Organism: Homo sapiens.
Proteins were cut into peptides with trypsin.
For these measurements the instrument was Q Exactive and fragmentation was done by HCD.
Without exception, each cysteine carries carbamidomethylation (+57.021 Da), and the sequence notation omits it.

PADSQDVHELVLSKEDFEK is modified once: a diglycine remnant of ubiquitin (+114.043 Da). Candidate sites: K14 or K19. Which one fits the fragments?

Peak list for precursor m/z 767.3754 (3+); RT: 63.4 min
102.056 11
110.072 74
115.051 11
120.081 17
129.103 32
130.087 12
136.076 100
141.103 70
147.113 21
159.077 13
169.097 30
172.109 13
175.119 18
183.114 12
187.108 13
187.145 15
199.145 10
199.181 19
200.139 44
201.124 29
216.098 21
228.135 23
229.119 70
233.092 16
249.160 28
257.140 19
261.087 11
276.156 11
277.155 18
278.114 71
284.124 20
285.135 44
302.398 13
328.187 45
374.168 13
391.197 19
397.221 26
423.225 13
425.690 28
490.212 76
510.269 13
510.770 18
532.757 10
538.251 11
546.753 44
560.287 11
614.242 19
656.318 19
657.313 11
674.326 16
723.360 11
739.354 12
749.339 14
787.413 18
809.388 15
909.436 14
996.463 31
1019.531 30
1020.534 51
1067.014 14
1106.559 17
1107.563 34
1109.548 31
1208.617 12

K14 fits y1 at 147.113, y3 at 423.225 and y4 at 538.251; the alternative, K19, fails to. The position is K14, as in PADSQDVHELVLSK(gg)EDFEK.

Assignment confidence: 99%
Labelled peaks: 102.056 imm E, 110.072 imm H, 120.081 imm F, 129.103 y1-H2O, 130.087 y1-NH3, 141.103 a2, 147.113 y1, 169.097 b2, 276.156 y2, 284.124 b3, 423.225 y3, 425.690 b8²⁺, 490.212 b9²⁺, 538.251 y4, 546.753 b10²⁺, 614.242 b6, 909.436 y6, 996.463 y7, 1109.548 y8, 1208.617 y9